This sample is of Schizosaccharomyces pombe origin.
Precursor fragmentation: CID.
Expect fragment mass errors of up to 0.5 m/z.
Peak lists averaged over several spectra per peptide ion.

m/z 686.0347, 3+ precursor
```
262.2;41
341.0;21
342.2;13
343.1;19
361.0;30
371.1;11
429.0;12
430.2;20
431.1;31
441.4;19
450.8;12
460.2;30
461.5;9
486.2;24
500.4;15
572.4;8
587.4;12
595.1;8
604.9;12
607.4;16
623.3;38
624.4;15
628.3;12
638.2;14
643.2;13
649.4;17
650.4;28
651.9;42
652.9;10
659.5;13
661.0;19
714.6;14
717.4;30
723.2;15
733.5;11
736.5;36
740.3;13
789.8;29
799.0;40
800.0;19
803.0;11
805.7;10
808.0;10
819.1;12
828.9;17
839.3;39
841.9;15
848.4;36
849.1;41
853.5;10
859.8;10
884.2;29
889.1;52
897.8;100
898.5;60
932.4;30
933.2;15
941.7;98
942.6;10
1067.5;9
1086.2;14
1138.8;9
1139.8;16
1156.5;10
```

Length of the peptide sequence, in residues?
Peptide length = 18 residues.

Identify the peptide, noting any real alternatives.
RMELLASVADSFIYVVSR, near certain, 99%

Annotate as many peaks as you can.
262.2: y2; 343.1: y3-H2O; 361.0: y3; 450.8: b8++; 460.2: y4; 587.4: b11++; 623.3: y5; 624.4: y5 isotope; 628.3: y11++; 643.2: b5; 651.9: b12-H2O++; 661.0: b12++; 717.4: b13++; 736.5: y6; 799.0: b14++; 848.4: b15++; 889.1: b16-H2O++; 897.8: b16++; 932.4: b17-H2O++; 941.7: b17++; 1156.5: y10

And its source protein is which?
Tryptophan synthase (trp2, O13831), residues 163 to 180.

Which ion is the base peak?
What appears at m/z 897.8 is b16++, namely the first 16 residues (RMELLASVADSFIYVV), charge 2+.

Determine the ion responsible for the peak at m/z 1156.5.
The signal at m/z 1156.5 corresponds to y10, namely the last 10 residues (ADSFIYVVSR), charge 1+.

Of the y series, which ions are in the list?
y2, y3, y4, y5, y6, y10 and y11.